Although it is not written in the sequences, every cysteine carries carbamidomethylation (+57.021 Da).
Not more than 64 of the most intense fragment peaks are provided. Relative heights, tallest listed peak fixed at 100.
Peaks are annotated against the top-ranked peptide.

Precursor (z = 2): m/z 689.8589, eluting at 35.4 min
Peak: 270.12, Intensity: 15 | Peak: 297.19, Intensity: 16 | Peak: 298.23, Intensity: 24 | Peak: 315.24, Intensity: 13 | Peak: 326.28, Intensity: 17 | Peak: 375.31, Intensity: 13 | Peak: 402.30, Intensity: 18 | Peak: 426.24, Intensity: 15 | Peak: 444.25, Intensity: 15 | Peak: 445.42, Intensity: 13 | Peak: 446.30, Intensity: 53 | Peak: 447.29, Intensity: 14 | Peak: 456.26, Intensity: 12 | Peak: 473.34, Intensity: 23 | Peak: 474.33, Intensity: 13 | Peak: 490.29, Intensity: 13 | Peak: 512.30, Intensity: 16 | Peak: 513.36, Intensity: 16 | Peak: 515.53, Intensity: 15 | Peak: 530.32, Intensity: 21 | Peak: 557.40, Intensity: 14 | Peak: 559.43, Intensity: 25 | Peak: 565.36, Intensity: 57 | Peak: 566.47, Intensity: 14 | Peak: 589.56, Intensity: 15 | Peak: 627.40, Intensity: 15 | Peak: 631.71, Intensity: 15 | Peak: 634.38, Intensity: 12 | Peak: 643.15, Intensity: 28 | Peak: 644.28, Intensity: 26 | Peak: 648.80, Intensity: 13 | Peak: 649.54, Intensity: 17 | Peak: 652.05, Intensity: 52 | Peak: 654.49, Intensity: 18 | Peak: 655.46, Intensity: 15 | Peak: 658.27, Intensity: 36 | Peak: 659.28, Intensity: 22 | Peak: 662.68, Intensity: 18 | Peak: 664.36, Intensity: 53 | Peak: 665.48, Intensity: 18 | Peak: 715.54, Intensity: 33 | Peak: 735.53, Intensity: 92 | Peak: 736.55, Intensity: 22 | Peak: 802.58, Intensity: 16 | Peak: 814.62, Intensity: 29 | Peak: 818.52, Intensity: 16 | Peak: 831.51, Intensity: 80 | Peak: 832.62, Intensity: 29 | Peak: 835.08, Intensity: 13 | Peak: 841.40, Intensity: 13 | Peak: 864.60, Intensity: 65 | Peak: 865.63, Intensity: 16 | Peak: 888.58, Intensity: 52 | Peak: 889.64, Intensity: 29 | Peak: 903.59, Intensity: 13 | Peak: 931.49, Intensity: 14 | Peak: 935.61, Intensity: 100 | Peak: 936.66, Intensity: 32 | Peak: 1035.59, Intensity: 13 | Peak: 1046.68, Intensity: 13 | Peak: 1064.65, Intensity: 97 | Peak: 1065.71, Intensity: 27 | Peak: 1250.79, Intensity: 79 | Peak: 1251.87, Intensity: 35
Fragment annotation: {"297.19": "b2-H2O", "298.23": "b2-NH3", "315.24": "b2", "402.30": "y3", "426.24": "b3-H2O", "444.25": "b3", "515.53": "b4", "565.36": "y4", "566.47": "y4 M+1", "627.40": "b5-NH3", "664.36": "y5", "665.48": "y5 M+1", "715.54": "b6", "735.53": "y6", "736.55": "y6 M+1", "814.62": "b7", "864.60": "y7", "865.63": "y7 M+1", "935.61": "y8", "936.66": "y8 M+1", "1046.68": "y9-H2O", "1064.65": "y9", "1065.71": "y9 M+1", "1250.79": "y10", "1251.87": "y10 M+1"}
Likeliest peptide: KWEAEAVYVQR 99%
Chemical formula: C63H95N17O18
Share of listed intensity explained: 52%
Backbone bonds with an ion: 8 of 10

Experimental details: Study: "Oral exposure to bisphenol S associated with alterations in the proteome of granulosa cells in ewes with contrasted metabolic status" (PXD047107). The biological material was derived from Ovis aries. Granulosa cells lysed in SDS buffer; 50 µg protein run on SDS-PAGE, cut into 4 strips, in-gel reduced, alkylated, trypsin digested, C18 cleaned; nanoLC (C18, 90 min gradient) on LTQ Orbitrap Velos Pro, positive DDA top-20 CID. Sample conditions: strain: Ile-de-France; material: granulosa cells from preovulatory follicles; fraction: gel band 3. The protease used was trypsin. Spectrometer: LTQ Orbitrap Velos. The fragment scans are low resolution (about ±0.5 m/z).